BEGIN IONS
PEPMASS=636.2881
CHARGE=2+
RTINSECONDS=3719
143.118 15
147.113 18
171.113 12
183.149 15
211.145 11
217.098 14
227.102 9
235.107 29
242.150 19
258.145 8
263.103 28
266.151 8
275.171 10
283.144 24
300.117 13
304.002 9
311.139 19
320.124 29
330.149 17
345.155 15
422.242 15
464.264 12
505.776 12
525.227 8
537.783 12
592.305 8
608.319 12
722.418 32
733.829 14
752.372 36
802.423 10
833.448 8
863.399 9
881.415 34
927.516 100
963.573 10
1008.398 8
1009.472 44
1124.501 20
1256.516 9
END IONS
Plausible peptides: {"FDGAEGSWFQK": 0.99}
Monoisotopic mass: 1270.5619 Da | Precursor error: -0.2 ppm | From protein: Rho guanine nucleotide exchange factor 1 (ARHGEF1, A0AAA9TE39) | Protein positions: 628-638 | Taxon: Bos taurus | Measured neutral mass: 1270.562 Da | Residues whose order the peaks leave open: G6-S7
Fragment ions: 147.113: y1, 235.107: a2, 258.145: y2-NH3, 263.103: b2, 275.171: y2, 320.124: b3, 422.242: y3, 608.319: y4, 752.372: y6, 863.399: y7-H2O, 881.415: y7, 1009.472: y9, 1124.501: y10

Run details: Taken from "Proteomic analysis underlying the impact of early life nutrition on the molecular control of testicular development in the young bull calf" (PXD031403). Sampled organism(s): Bos taurus. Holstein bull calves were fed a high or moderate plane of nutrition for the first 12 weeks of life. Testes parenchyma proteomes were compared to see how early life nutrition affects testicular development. Conditions of this sample: material: testes parenchyma. Protease: trypsin. These are HCD spectra acquired on Q Exactive.